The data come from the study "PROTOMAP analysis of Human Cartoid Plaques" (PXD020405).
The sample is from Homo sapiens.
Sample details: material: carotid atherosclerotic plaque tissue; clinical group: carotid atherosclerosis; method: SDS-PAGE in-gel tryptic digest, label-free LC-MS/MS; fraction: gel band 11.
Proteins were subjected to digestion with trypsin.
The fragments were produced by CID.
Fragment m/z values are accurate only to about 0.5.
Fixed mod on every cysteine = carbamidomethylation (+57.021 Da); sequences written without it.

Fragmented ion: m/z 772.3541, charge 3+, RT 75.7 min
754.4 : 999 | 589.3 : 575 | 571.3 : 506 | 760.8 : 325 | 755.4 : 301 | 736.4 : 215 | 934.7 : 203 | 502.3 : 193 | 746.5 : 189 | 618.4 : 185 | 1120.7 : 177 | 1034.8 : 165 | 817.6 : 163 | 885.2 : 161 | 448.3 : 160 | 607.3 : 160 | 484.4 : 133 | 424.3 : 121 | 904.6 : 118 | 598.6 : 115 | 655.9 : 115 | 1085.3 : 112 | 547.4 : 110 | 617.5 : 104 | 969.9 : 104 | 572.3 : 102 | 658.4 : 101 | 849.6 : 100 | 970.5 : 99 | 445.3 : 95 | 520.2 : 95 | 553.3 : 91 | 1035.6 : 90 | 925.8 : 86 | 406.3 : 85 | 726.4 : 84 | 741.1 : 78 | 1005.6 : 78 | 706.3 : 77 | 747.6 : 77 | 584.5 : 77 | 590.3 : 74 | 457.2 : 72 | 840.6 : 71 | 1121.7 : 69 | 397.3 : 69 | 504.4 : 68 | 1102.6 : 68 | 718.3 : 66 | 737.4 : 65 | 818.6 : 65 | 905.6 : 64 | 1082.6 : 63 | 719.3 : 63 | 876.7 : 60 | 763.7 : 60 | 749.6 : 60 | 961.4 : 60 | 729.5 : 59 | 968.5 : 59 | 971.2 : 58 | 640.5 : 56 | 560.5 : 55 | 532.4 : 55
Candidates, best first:
  TKSDMM(+15.99)EENIDTSAQAVAETK 55%
  TKSDM(+15.99)MEENIDTSAQAVAETK 30%
Localization is not certain.
Species: Homo sapiens
Assigned peaks (first sequence): 448.3 y4 | 547.4 y5 | 589.3 b10-H2O(2+) | 598.6 b10(2+) | 617.5 y12(2+) | 618.4 y6 | 655.9 b11(2+) | 706.3 b12(2+) | 729.5 y7-NH3 | 746.5 y7 | 747.6 y7+i | 817.6 y8 | 818.6 y8+i | 849.6 b15(2+) | 885.2 b16(2+) | 904.6 y9 | 905.6 y9+i | 934.7 b17(2+) | 968.5 b8 | 969.9 b18(2+) | 1005.6 y10 | 1034.8 b19(2+) or y19-H2O(2+) | 1082.6 b9 | 1085.3 b20(2+) | 1102.6 y11-H2O | 1120.7 y11 | 1121.7 y11+i